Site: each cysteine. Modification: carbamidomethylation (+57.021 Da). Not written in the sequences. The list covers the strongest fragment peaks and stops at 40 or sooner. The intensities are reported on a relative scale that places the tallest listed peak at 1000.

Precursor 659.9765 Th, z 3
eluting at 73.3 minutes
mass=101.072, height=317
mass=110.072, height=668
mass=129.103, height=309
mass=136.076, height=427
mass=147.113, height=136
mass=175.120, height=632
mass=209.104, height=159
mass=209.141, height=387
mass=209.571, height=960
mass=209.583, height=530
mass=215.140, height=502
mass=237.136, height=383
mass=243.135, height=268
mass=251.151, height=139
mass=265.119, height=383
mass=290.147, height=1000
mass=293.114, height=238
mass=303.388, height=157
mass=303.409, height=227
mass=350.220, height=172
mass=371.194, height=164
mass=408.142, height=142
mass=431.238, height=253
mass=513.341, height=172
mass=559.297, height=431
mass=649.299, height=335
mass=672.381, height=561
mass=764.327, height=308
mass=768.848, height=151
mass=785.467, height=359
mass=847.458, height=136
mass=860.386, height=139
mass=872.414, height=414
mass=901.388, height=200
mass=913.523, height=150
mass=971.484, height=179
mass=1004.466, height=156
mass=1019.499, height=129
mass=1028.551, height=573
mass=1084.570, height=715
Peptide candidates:
#1 LEQAHLQQEHDMLDDR: firm
Chemical formula: C81H128N26O30S; Mass error: +3.4 ppm; Explained intensity: 33%; Cleavages seen: 8 of 15; From protein: LD27581p (Syx13, Q9VU45); Protein positions: 178-193; Organism: Drosophila melanogaster; Precursor neutral mass: 1976.908 Da; Order not shown by the fragments: L1-E2, H5-E9, M12-D14
Labelled peaks:
| m/z | ion |
|---|---|
| 101.072 | immonium Q |
| 110.072 | immonium H |
| 175.120 | y1 |
| 215.140 | a2 |
| 243.135 | b2 |
| 290.147 | y2 |
| 371.194 | b3 |
| 649.299 | y5 |
| 764.327 | y6 |
| 768.848 | y12^2 |
| 901.388 | y7 |
Probably mixed in: HVIVPDADEVAR (2+), giving b2 237.136, b3 350.220, y8 872.414, y9 971.484, y10 1084.570

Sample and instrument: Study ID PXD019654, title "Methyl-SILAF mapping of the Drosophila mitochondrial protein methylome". The sample is from Drosophila melanogaster. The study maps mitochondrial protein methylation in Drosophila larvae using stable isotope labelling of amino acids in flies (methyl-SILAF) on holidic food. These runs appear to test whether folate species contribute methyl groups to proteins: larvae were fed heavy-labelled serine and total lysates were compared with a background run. Protease used: trypsin. The fragments were produced by HCD.